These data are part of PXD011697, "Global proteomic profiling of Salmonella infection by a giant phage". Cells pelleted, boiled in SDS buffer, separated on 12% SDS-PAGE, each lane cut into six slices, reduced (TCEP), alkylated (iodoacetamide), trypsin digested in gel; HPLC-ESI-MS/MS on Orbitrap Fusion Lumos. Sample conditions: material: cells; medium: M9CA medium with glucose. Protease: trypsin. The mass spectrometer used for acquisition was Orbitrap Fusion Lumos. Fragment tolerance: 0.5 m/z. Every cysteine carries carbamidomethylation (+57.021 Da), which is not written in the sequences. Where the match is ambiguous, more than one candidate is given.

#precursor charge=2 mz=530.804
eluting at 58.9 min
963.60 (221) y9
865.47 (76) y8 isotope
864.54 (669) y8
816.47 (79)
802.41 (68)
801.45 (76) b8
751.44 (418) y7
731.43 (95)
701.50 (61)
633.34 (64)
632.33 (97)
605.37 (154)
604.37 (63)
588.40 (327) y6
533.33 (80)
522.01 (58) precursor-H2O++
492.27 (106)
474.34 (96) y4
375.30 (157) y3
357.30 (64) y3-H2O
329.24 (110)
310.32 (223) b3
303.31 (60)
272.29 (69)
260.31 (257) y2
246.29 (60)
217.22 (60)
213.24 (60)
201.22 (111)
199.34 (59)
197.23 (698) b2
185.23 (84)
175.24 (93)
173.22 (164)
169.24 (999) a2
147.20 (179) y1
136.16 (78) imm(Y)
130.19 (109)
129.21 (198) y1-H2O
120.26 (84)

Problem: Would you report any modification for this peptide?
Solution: No.

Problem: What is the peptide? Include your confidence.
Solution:
1) PVLYGGVDLK [99%]

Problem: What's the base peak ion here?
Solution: It is a2 at m/z 169.24: the first 2 residues (PV), charge 1+, minus CO.

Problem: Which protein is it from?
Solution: Uncharacterized protein (SPN3US_0114, G5DEK7), residues 2 to 11.

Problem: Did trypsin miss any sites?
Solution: Missed sites: 0.